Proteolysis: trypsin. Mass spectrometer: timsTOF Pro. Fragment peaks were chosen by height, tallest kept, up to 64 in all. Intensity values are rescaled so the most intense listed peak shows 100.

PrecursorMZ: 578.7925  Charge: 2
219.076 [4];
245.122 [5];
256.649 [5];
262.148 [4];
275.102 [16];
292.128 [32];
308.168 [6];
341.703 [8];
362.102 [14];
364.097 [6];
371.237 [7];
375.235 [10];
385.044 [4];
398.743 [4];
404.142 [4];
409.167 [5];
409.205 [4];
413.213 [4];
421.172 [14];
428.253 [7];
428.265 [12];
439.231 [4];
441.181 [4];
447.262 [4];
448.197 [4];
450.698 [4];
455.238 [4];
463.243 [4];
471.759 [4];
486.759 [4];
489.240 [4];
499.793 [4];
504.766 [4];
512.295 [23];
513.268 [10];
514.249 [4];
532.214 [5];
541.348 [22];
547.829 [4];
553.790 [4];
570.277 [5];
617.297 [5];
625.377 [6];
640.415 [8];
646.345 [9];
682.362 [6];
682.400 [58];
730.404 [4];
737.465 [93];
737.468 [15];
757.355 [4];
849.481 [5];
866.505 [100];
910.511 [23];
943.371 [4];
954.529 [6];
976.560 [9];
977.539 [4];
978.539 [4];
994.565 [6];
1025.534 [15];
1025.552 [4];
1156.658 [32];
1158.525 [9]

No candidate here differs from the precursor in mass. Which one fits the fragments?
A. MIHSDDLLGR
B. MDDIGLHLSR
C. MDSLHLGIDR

The answer is MDDIGLHLSR, option B. A count of matched b and y ions gives 2 for A, 11 for B and 3 for C.

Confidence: almost certain, 99%
Peak identities: a2 = 219.076; y2-NH3 = 245.122; y2 = 262.148; y6 2+ = 341.703; b3 = 362.102; y3 = 375.235; y9-NH3 2+ = 504.766; y4 = 512.295; y9 2+ = 513.268; b5 = 532.214; prec-NH3 2+ = 570.277; y5 = 625.377; y6 = 682.400; y8 = 910.511; y9 = 1025.534